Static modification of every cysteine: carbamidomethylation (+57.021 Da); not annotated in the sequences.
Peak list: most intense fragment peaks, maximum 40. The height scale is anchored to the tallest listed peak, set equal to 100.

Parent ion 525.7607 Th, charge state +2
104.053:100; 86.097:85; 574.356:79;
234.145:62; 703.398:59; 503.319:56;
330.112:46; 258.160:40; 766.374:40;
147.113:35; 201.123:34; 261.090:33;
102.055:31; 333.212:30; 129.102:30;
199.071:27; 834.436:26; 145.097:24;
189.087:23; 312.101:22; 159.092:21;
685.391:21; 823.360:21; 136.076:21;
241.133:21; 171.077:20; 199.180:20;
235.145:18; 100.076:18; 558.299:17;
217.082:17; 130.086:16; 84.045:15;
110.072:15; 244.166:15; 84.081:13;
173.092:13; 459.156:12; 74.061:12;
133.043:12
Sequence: ESMEAGLVSK
Posterior probability: 0.99
Alternative assignments: none in contention
Mods: none; Elemental formula: C43H75N11O17S; Bond coverage: 7 of 9; Protein: Delta(3,5)-Delta(2,4)-dienoyl-CoA isomerase, mitochondrial (NEZAVI_LOCUS7510, A0A9P0H9D0); Species: Nezara viridula; Order taken from the database: E1-S2, G6-L7
Peak assignments: imm E-H2O (84.045), imm K-NH3 (84.081), imm L/I (86.097), a1 (102.055), imm M (104.053), y1-H2O (129.102), y1-NH3 (130.086), y1 (147.113), a2 (189.087), b2-H2O (199.071), b2 (217.082), y2 (234.145), int. ME (261.090), b3-H2O (330.112), y3 (333.212), b4-H2O (459.156), y5 (503.319), y6 (574.356), y7-H2O (685.391), y7 (703.398), y8 (834.436)

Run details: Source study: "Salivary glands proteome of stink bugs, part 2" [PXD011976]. Source organism: Nezara viridula. Digested with trypsin. Mass spectrometer: Q Exactive Plus.